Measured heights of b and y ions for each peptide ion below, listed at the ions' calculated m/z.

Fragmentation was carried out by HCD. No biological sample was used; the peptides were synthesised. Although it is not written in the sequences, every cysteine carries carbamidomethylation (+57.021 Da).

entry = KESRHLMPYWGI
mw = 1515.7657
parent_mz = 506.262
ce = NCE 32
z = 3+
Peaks
132.102 = 100 "y1"
173.092 = 3 "b3++"
189.123 = 92 "y2"
258.145 = 3 "b2"
319.672 = 2 "b5++"
375.203 = 8 "y3"
376.214 = 7 "b6++"
441.734 = 60 "b7++"
490.261 = 37 "b8++"
571.792 = 70 "b9++"
630.321 = 2 "y10++"
635.319 = 3 "y5"
638.337 = 4 "b5"
664.832 = 23 "b10++"
693.343 = 78 "b11++"
694.843 = 7 "y11++"
751.421 = 10 "b6"
882.461 = 35 "b7"
1142.578 = 9 "b9"

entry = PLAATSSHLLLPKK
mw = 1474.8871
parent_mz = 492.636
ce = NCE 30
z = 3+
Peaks
147.113 = 34 "y1"
211.144 = 46 "b2"
275.208 = 8 "y2"
282.181 = 15 "b3"
353.218 = 5 "b4"
372.261 = 67 "y3"
383.198 = 28 "b8++"
424.789 = 9 "y7++"
439.740 = 22 "b9++"
454.266 = 2 "b5"
468.305 = 2 "y8++"
485.345 = 20 "y4"
496.282 = 12 "b10++"
511.821 = 7 "y9++"
552.824 = 2 "b11++"
562.345 = 19 "y10++"
597.864 = 26 "y11++"
598.429 = 13 "y5"
628.330 = 1 "b7"
633.382 = 100 "y12++"
689.924 = 34 "y13++"
711.513 = 19 "y6"
765.389 = 7 "b8"
848.572 = 8 "y7"
878.473 = 4 "b9"
935.604 = 7 "y8"
991.557 = 8 "b10"
1022.636 = 9 "y9"
1104.641 = 7 "b11"
1123.683 = 7 "y10"
1194.720 = 2 "y11"

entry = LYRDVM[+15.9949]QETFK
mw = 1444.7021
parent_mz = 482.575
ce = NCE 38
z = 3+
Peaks
147.113 = 83 "y1"
274.645 = 24 "b4++"
277.155 = 5 "b2"
294.181 = 60 "y2"
395.229 = 46 "y3"
433.256 = 8 "b3"
524.271 = 20 "y4"
548.283 = 100 "b4"
585.285 = 5 "y9++"
647.351 = 53 "b5"
652.330 = 15 "y5"
666.816 = 15 "y10++"
794.387 = 17 "b6"
799.365 = 2 "y6"
922.445 = 2 "b7"

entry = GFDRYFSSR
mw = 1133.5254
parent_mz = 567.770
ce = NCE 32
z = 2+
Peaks
175.119 = 44 "y1"
205.097 = 17 "b2"
262.151 = 7 "y2"
320.124 = 4 "b3"
349.183 = 15 "y3"
408.212 = 100 "y6++"
465.725 = 6 "y7++"
476.225 = 16 "b4"
496.251 = 27 "y4"
539.259 = 2 "y8++"
639.289 = 7 "b5"
659.315 = 42 "y5"
786.357 = 13 "b6"
873.389 = 13 "b7"
960.421 = 17 "b8"

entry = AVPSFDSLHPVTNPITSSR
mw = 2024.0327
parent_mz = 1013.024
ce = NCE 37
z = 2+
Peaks
171.113 = 3 "b2"
175.119 = 7 "y1"
262.151 = 1 "y2"
349.183 = 4 "y3"
450.231 = 4 "y4"
536.293 = 2 "y10++"
604.823 = 3 "y11++"
660.367 = 14 "y6"
661.365 = 3 "y12++"
704.325 = 1 "b7"
762.394 = 1 "y14++"
774.410 = 6 "y7"
875.458 = 9 "y8"
879.444 = 1 "y16++"
927.971 = 5 "y17++"
954.468 = 3 "b9"
974.527 = 7 "y9"
1071.579 = 100 "y10"
1208.638 = 20 "y11"
1321.722 = 3 "y12"
1408.754 = 4 "y13"
1523.781 = 2 "y14"

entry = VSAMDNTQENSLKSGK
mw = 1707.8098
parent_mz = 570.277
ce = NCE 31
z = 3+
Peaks
147.113 = 5 "y1"
187.108 = 30 "b2"
204.134 = 9 "y2"
258.145 = 6 "b3"
291.166 = 28 "y3"
310.192 = 1 "y6++"
367.214 = 2 "y7++"
389.185 = 1 "b4"
419.261 = 12 "y4"
431.735 = 1 "y8++"
495.764 = 2 "y9++"
504.212 = 1 "b5"
532.345 = 5 "y5"
546.288 = 8 "y10++"
603.310 = 19 "y11++"
618.255 = 1 "b6"
619.377 = 8 "y6"
660.823 = 45 "y12++"
719.303 = 1 "b7"
726.343 = 50 "y13++"
733.420 = 14 "y7"
753.349 = 13 "b14++"
761.862 = 75 "y14++"
805.378 = 100 "y15++"
862.463 = 17 "y8"
990.521 = 11 "y9"
1091.569 = 8 "y10"
1205.612 = 5 "y11"
1320.639 = 6 "y12"

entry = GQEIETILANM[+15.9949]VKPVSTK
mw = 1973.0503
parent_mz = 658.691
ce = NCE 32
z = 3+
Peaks
147.113 = 24 "y1"
186.087 = 100 "b2"
248.160 = 11 "y2"
315.130 = 67 "b3"
335.193 = 23 "y3"
428.214 = 9 "b4"
510.281 = 16 "y9++"
531.314 = 67 "y5"
545.800 = 30 "y10++"
602.342 = 46 "y11++"
709.408 = 32 "y13++"
758.477 = 10 "y7"
773.929 = 38 "y14++"
830.471 = 13 "y15++"
894.992 = 13 "y16++"
905.512 = 6 "y8"
1019.555 = 22 "y9"
1090.593 = 27 "y10"
1203.677 = 19 "y11"

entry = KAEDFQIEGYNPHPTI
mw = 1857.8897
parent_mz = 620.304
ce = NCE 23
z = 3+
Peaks
132.102 = 3 "y1"
200.139 = 1 "b2"
233.150 = 1 "y2"
282.661 = 3 "y5++"
296.142 = 1 "b5++"
329.182 = 4 "b3"
330.202 = 14 "y3"
339.682 = 4 "y6++"
360.172 = 36 "b6++"
416.714 = 17 "b7++"
421.214 = 7 "y7++"
444.209 = 9 "b4"
449.725 = 6 "y8++"
467.261 = 13 "y4"
481.235 = 16 "b8++"
509.746 = 8 "b9++"
514.246 = 12 "y9++"
564.314 = 47 "y5"
570.788 = 11 "y10++"
591.277 = 24 "b5"
634.817 = 1 "y11++"
648.299 = 3 "b11++"
678.357 = 21 "y6"
719.336 = 100 "b6"
765.355 = 4 "b13++"
765.865 = 2 "y13++"
832.420 = 44 "b7"
841.420 = 17 "y7"
864.405 = 2 "b15++"
898.442 = 80 "y8"
961.463 = 12 "b8"
1018.484 = 14 "b9"
1027.484 = 42 "y9"
1140.568 = 8 "y10"
1181.547 = 3 "b10"
1295.590 = 1 "b11"

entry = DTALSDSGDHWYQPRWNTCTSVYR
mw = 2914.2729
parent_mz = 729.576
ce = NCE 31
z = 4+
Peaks
175.119 = 10 "y1"
217.082 = 26 "b2"
288.119 = 20 "b3"
401.203 = 4 "b4"
625.330 = 4 "y5"
685.320 = 12 "y15+++"
720.346 = 23 "y11++"
771.680 = 29 "y18+++"
784.375 = 10 "y12++"
810.022 = 17 "y19+++"
839.033 = 100 "y20+++"
865.907 = 23 "y13++"
876.728 = 53 "y21+++"
900.407 = 55 "y22+++"
958.947 = 21 "y14++"
1027.476 = 11 "y15++"
1258.046 = 4 "y20++"

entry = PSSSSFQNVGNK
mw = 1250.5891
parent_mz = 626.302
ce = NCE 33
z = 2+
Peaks
147.113 = 15 "y1"
185.092 = 71 "b2"
261.156 = 17 "y2"
272.124 = 18 "b3"
318.177 = 54 "y3"
359.156 = 10 "b4"
417.246 = 27 "y4"
446.188 = 6 "b5"
531.289 = 36 "y5"
593.257 = 3 "b6"
659.347 = 22 "y6"
721.315 = 10 "b7"
806.416 = 35 "y7"
835.358 = 10 "b8"
893.448 = 37 "y8"
934.427 = 9 "b9"
980.480 = 37 "y9"
1067.512 = 87 "y10"
1154.544 = 100 "y11"

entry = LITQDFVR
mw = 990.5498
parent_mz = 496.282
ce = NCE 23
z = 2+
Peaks
175.119 = 3 "y1"
227.175 = 30 "b2"
274.187 = 1 "y2"
328.223 = 4 "b3"
332.674 = 1 "y5++"
383.198 = 23 "y6++"
421.256 = 3 "y3"
439.740 = 5 "y7++"
456.282 = 1 "b4"
536.283 = 8 "y4"
664.341 = 11 "y5"
765.389 = 100 "y6"
817.445 = 1 "b7"
878.473 = 5 "y7"